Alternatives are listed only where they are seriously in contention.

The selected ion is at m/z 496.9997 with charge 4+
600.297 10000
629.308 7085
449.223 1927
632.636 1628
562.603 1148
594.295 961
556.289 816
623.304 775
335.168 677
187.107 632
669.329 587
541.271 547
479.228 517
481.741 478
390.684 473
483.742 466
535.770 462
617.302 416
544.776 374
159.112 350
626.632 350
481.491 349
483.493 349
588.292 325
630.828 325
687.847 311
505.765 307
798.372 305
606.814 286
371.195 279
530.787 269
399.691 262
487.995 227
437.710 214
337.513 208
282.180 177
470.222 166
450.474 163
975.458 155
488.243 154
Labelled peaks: 541.271: y5+; 669.329: y7+; 335.168: y7++; 798.372: y8+; 399.691: y8++; 449.223: y9++; 505.765: y10++; 337.513: y10+++; 556.289: y11++; 371.195: y11+++; 606.814: y12++; 562.603: y16+++; 600.297: y17+++; 450.474: y17++++; 629.308: y18+++; 187.107: b2+; 437.710: b8++; 975.458: b9+; 544.776: b10++; 594.295: y6-H2O+; 390.684: y8-H2O++; 282.180: b3-H2O+; 479.228: b9-H2O++; 535.770: b10-H2O++; 159.112: a2+
Candidate peptides:
#1 VSIDKDN[Deamidated]TTIVEGAGEHAK, probability 90%
Mods: deamidation on N7
Precursor mass error: -2.6 ppm
Neutral mass: 1983.970 Da
Order not shown by the fragments: D4-N7, G13-A14, G15-K19

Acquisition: Proteolytic enzyme: trypsin. Note that the data were acquired on LTQ Orbitrap Velos with CID fragmentation.